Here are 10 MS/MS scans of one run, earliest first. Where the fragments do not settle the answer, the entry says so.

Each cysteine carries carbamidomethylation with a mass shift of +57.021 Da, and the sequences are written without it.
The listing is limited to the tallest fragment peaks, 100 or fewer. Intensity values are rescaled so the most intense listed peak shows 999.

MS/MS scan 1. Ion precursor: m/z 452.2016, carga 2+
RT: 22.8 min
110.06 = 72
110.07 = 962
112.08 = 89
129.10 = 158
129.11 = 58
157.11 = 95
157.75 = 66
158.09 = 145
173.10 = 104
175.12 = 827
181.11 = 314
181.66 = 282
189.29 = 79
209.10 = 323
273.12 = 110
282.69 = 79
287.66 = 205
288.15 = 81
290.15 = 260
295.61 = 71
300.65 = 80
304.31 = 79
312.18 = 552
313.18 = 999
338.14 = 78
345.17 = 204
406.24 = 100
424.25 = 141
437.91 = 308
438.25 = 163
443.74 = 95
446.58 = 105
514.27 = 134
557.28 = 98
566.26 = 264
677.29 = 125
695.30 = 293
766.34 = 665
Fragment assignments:
  110.07 Imm-H
  175.12 y1
  766.34 y6
  209.10 b2
  181.11 a2
  695.30 y5
  566.26 y4
  290.15 y2
  158.09 y1-NH3
  677.29 y5-H2O
  273.12 y2-NH3
  157.11 y1-H2O
  338.14 b3
  129.11 Imm-R
Rank 1: HAEFEDR
Match probability: 98%
Bonds covered: 5 of 6; Species: Mycobacterium tuberculosis

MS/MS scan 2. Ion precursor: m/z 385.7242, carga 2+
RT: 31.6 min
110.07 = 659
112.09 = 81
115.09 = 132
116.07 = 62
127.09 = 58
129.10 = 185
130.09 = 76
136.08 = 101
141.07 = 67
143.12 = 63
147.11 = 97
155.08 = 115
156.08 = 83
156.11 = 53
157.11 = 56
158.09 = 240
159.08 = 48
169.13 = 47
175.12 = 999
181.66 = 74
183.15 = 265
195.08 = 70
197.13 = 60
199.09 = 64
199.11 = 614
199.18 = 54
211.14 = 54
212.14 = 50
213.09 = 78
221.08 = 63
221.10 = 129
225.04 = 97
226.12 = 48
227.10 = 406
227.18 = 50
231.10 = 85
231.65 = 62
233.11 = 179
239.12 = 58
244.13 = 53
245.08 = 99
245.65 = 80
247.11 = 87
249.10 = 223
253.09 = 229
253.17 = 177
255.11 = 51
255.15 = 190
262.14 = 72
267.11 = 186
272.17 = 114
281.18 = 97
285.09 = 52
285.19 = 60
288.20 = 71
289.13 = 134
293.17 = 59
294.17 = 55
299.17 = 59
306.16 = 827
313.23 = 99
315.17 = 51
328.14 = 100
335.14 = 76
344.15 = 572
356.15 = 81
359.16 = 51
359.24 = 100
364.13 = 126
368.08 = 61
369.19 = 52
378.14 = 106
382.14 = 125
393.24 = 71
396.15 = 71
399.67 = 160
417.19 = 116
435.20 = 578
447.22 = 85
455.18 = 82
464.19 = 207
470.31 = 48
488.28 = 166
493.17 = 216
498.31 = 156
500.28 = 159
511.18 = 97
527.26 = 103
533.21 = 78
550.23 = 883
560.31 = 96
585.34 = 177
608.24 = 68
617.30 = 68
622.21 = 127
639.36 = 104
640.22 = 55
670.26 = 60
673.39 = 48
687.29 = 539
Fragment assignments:
  183.15 a2
  129.10 y1-H2O
  147.11 y1
  560.31 y5
  447.22 y4
  130.09 y1-NH3
  262.14 y2
  211.14 b2
  244.13 y2-H2O
  359.16 y3-NH3
  673.39 y6
Rank 1: PILANDK
Match probability: 65%
Alternatives: something else (35%)

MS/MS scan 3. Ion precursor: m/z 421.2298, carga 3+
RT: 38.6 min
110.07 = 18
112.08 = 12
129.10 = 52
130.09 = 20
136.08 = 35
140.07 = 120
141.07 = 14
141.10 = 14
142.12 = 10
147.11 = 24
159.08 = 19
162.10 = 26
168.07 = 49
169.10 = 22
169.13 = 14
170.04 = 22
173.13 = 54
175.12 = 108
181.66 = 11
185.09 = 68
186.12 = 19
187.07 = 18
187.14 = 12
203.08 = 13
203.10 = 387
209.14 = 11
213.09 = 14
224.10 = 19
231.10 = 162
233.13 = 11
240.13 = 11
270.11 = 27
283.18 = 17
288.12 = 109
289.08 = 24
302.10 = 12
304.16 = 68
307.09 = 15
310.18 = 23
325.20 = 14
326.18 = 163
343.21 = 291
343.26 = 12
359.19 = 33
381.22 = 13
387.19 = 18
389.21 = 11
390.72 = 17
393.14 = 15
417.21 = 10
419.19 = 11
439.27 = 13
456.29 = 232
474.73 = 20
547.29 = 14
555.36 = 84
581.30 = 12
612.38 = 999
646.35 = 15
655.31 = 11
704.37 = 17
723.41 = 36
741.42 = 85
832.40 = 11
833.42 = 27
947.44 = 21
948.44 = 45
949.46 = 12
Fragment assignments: nothing assigned
Rank 1: no confident match

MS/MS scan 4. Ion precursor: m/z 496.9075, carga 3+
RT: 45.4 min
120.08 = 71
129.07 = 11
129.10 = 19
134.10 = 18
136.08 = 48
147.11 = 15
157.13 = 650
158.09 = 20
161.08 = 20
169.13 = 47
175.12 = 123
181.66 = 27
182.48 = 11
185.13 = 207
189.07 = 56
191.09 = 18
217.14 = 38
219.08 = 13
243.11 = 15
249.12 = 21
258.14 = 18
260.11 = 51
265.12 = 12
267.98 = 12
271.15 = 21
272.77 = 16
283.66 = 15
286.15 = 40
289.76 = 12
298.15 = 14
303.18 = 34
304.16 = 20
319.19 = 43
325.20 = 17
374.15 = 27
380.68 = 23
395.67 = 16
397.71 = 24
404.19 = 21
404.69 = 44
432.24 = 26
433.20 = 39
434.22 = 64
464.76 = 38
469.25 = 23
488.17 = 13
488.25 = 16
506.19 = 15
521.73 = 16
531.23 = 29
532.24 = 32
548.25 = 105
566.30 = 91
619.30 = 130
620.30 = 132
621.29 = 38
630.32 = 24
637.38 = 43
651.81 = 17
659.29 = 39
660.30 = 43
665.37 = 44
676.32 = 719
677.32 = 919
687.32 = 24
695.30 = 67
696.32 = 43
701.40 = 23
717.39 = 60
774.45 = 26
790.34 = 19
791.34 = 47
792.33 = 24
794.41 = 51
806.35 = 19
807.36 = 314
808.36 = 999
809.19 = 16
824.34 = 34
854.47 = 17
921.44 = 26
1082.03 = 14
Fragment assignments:
  175.12 y1
  566.30 b6
  120.08 Imm-F
  695.30 y5
  794.41 b8
  665.37 b7
  637.38 a7
  286.15 y2-H2O
  433.20 y3
  824.34 y6
  397.71 b8²⁺
  687.32 y12-H2O²⁺
  158.09 y1-NH3
  304.16 y2
  651.81 y11-H2O²⁺
  325.20 b3
  283.66 b6²⁺
Rank 1: PARPSGVEFDEER
Match probability: 90%
Bonds covered: 7 of 12; Species: Mycobacterium tuberculosis

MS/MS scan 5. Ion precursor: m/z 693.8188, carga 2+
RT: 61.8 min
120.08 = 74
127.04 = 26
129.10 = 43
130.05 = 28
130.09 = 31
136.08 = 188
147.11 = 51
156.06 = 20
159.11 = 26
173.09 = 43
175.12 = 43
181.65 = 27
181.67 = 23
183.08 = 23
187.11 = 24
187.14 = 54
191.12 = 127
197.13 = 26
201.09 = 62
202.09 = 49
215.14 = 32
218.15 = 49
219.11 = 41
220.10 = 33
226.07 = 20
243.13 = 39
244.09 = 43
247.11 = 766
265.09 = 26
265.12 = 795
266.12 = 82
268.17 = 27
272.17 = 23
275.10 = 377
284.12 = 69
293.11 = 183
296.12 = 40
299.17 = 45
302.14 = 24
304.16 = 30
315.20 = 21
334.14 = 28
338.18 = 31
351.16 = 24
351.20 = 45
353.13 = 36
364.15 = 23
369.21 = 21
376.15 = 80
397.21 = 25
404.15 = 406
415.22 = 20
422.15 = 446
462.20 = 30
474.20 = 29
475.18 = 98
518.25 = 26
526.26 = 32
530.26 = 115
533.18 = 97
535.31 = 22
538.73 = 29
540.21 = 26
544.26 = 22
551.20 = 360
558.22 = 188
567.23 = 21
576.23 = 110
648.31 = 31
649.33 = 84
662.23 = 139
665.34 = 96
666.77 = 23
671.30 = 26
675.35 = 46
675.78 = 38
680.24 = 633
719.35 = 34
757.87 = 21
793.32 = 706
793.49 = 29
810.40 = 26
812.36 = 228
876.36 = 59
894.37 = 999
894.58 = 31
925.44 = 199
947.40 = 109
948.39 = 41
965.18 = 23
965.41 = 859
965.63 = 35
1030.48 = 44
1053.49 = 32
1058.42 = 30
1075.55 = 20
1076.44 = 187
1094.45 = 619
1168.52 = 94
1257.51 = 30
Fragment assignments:
  812.36 y7
  925.44 y8
  191.12 a2
  530.26 y4
  1168.52 y10
  120.08 Imm-F
  175.12 y1
  219.11 b2
  1053.49 y9
  462.20 b4
  304.16 y2
  334.14 b3
  518.25 y9-H2O²⁺
Rank 1: AFDQID[Dehydrated]NAPEER
Match probability: 35%
Alternatives: something else (65%)

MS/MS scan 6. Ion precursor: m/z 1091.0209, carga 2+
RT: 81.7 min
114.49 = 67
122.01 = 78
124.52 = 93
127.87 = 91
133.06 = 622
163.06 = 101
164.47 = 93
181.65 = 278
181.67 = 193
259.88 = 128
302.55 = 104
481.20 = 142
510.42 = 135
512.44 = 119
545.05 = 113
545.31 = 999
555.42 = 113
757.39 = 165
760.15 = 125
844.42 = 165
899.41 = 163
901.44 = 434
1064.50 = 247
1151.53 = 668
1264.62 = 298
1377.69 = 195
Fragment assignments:
  545.31 y5
  1151.53 y11
  901.44 y9
  1264.62 y12
  1064.50 y10
  1377.69 y13
  757.39 y7
  844.42 y8
  899.41 b10-H2O
Rank 1: GTDGSVGTELISYGSPDPSSVR
Match probability: 90%
Bonds covered: 8 of 21; Species: Mycobacterium tuberculosis

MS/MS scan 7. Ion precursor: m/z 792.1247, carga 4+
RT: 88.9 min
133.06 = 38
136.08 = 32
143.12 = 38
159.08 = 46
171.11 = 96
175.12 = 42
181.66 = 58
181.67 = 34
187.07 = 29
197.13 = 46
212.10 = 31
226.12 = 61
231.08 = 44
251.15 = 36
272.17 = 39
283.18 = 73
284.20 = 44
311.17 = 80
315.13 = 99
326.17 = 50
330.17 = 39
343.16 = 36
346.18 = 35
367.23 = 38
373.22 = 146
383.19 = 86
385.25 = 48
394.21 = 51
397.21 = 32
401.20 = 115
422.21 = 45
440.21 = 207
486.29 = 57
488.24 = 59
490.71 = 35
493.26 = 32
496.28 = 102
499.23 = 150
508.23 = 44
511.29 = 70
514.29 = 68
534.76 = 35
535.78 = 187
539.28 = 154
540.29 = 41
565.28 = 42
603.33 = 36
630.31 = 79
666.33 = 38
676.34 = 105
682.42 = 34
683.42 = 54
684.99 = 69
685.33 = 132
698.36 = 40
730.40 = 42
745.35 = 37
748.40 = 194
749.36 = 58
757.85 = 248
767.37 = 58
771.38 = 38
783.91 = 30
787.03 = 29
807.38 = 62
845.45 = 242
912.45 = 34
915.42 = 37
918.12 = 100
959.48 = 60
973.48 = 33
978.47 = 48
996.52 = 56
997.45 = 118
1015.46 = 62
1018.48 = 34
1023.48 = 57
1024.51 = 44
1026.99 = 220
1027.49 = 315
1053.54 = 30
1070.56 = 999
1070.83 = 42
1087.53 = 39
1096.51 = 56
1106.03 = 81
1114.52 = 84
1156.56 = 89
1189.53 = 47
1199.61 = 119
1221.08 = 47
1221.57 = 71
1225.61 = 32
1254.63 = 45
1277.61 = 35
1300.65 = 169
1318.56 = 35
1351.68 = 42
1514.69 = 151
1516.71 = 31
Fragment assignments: nothing assigned
Rank 1: unassigned

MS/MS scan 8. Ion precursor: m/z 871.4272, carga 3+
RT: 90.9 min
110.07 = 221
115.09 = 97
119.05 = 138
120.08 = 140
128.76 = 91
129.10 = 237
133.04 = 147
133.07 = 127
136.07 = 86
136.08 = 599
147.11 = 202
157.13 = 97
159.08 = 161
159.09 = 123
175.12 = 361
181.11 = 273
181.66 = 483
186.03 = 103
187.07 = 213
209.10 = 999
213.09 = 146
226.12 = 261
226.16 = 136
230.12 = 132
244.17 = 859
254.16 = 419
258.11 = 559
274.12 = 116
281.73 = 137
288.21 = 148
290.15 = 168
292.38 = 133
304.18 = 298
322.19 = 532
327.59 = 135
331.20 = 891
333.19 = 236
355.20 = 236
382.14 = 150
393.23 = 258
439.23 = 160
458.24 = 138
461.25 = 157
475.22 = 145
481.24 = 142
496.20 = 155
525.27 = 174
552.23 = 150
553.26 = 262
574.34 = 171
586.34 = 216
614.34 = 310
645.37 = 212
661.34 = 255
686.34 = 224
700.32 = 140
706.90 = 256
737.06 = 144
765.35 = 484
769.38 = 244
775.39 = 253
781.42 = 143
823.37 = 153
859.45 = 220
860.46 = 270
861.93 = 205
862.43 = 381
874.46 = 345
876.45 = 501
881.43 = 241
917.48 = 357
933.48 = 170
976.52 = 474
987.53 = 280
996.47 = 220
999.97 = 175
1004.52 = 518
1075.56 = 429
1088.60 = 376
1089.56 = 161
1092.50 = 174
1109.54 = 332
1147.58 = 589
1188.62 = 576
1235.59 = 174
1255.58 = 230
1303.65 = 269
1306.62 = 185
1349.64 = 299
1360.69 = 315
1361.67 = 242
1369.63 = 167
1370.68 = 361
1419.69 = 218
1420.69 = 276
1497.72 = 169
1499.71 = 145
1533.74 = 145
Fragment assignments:
  136.08 Imm-Y
  1004.52 y10
  1075.56 y11
  175.12 y1
  917.48 y9
  614.34 b6
  860.46 y8
  333.19 y3
  586.34 a6
  645.37 y6
  1306.62 y13
  1235.59 y12
  574.34 y5
  461.25 y4
  133.04 Imm-C(cam)
  458.24 b4
  159.09 Imm-W
Rank 1: LGWTGVPVSSSYAACASGSQALQSAR selected as M+1
Match probability: 99%
Bonds covered: 13 of 25; Species: Mycobacterium tuberculosis

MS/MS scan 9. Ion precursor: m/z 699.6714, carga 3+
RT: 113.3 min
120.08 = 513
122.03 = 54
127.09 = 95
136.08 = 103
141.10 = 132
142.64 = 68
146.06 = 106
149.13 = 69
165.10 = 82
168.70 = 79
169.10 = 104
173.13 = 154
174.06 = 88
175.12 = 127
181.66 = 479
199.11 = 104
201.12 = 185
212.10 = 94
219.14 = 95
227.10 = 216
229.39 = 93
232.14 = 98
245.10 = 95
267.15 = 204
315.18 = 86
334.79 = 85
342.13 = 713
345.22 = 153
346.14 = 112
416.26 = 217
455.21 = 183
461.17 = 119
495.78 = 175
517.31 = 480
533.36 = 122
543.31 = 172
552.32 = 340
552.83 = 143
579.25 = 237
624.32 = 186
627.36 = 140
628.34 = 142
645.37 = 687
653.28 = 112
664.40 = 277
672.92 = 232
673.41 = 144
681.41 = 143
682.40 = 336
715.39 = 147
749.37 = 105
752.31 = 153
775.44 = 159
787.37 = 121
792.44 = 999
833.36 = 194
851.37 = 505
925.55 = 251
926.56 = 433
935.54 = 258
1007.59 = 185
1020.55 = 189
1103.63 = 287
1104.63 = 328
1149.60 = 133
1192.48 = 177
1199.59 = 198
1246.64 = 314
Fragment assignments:
  792.44 y7
  342.13 PED internal
  645.37 y6
  120.08 Imm-F
  851.37 b7
  517.31 y5
  1246.64 y11
  416.26 y4
  833.36 b7-H2O
  1020.55 y9
  455.21 PEDI internal
  1192.48 b10
  752.31 b6
  345.22 y3
  628.34 y6-NH3
  627.36 y6-H2O
  1149.60 y10
  175.12 y1
  787.37 b7-CH4SO
  346.14 b3
  199.11 b2
  232.14 y2
Rank 1: TPM[Oxidation]TDW[Trp->Kynurenin]VPEDIFQTALGR
Match probability: 85%
Alternatives: something else (15%)
Bonds covered: 14 of 17; Species: Mycobacterium tuberculosis

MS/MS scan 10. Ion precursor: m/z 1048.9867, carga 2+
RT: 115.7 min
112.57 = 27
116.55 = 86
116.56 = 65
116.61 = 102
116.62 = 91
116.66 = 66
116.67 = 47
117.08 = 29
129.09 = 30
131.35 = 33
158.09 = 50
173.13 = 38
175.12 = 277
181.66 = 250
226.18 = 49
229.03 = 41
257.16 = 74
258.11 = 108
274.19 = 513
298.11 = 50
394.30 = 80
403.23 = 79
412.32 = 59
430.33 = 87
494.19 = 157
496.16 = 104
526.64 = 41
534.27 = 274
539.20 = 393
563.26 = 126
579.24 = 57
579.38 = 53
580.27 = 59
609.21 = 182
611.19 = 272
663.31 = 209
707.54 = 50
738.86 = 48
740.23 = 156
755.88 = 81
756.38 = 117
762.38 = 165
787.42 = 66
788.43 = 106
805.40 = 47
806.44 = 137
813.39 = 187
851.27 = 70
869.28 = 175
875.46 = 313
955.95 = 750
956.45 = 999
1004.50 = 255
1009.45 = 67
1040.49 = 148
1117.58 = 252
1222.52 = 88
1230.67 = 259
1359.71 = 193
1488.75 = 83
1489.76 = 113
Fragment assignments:
  956.45 y16²⁺ iso1
  955.95 y16²⁺
  274.19 y2
  875.46 y7
  175.12 y1
  534.27 y4
  1230.67 y10
  1004.50 y8
  1117.58 y9
  663.31 y5
  1359.71 y11
  609.21 b6
  762.38 y6
  494.19 b5
  1489.76 y12 iso1
  258.11 b3
  1488.75 y12
  403.23 y3
  257.16 y2-NH3
  158.09 y1-NH3
Rank 1: ADAVDDEELLELVEMEVR with a sodium ion in place of a proton (+21.982 Da) (unlocalised)
Match probability: 90%
Species: Mycobacterium tuberculosis

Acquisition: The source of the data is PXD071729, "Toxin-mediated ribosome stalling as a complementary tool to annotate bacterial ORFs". The sample is from Mycobacterium tuberculosis H37Rv. Proteins were digested with trypsin. Acquisition instrument: Orbitrap Eclipse.